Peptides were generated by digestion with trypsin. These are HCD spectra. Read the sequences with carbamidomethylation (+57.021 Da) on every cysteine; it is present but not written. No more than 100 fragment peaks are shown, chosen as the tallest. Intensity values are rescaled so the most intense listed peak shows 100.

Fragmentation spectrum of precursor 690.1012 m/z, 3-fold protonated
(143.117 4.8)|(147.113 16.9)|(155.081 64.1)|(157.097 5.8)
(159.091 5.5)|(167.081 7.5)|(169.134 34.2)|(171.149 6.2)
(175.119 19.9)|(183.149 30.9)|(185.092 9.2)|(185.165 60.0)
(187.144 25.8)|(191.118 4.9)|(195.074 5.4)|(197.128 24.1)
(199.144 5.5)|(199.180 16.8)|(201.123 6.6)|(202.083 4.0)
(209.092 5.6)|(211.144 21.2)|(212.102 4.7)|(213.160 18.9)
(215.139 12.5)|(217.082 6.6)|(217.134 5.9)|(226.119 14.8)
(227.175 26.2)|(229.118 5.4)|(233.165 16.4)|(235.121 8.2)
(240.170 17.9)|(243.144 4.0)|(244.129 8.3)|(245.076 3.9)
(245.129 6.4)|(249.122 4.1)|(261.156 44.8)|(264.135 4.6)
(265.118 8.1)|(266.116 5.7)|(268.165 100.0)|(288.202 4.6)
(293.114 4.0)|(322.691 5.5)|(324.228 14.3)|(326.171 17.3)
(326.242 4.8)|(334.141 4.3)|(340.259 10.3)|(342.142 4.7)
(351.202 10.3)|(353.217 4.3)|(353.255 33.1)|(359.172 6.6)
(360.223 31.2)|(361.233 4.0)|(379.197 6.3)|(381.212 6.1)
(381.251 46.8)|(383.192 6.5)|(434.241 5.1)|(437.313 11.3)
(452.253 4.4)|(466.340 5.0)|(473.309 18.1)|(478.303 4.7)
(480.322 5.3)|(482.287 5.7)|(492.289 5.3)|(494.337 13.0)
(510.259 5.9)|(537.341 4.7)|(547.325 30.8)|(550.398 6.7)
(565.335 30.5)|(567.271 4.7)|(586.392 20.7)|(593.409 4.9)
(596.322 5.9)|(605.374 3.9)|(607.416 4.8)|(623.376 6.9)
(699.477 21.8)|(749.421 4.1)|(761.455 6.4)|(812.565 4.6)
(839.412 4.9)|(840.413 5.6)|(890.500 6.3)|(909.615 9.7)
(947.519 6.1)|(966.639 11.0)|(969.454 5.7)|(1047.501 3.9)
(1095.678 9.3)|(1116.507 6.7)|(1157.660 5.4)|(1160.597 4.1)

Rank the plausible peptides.
IVPGLLPSPVEGPIILIVNK
Certainty: confident, 99%
Also possible: none

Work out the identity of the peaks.
m/z 147.113: y1
m/z 185.165: a2
m/z 213.160: b2
m/z 243.144: y2-H2O
m/z 244.129: y2-NH3
m/z 261.156: y2
m/z 268.165: int PGL
m/z 324.228: int LLP
m/z 326.171: int PVE
m/z 326.242: int LIV
m/z 340.259: int IIL
m/z 360.223: y3
m/z 381.212: int PSPV
m/z 381.251: int PGLL
m/z 383.192: int PVEG
m/z 437.313: int PIIL
m/z 473.309: y4
m/z 478.303: int PGLLP
m/z 480.322: b5
m/z 510.259: int PSPVE
m/z 550.398: int PIILI
m/z 565.335: int PGLLPS
m/z 586.392: y5
m/z 593.409: b6
m/z 699.477: y6
m/z 812.565: y7
m/z 909.615: y8
m/z 966.639: y9
m/z 1095.678: y10

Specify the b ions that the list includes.
b2, b5 and b6.

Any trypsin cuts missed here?
Zero missed sites.

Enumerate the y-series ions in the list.
y1, y2, y3, y4, y5, y6, y7, y8, y9 and y10.